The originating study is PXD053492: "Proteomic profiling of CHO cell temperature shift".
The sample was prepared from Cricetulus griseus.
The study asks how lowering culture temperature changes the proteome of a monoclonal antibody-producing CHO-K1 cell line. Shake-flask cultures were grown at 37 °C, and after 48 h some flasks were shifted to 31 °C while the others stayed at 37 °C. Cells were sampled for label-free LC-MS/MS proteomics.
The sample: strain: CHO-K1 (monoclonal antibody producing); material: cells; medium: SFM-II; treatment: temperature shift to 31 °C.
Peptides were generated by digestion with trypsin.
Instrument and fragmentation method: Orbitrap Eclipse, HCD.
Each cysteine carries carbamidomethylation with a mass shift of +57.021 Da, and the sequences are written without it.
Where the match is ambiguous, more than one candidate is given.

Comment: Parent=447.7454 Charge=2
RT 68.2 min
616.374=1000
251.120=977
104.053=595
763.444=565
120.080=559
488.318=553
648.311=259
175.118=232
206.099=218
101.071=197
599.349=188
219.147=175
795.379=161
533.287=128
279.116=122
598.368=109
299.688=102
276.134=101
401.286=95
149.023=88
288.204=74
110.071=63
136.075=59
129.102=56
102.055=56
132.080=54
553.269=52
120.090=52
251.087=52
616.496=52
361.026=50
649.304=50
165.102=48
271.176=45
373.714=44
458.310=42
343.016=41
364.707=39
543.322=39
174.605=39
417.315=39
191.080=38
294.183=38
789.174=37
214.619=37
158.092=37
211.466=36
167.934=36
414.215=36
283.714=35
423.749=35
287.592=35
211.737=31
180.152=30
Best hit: MFQSLIR
ID confidence: very strong
Other contenders: none
Monoisotopic mass: 893.4793 Da
Explained intensity: 71%
Bond coverage: 6 of 6
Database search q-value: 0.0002
Stretches of unproven order: none
Peaks accounted for:
y1 175.118
y2 288.204
y3 401.286
y4 488.318
y5 616.374
y6 763.444
b2 279.116
y1-NH3 158.092
y2-NH3 271.176
y5-H2O 598.368
y5-NH3 599.349
y5-H2O 2+ 299.688
y6-NH3 2+ 373.714
a2 251.120
internal-FQ 276.134
imm(Q) 101.071
imm(M) 104.053
imm(F) 120.080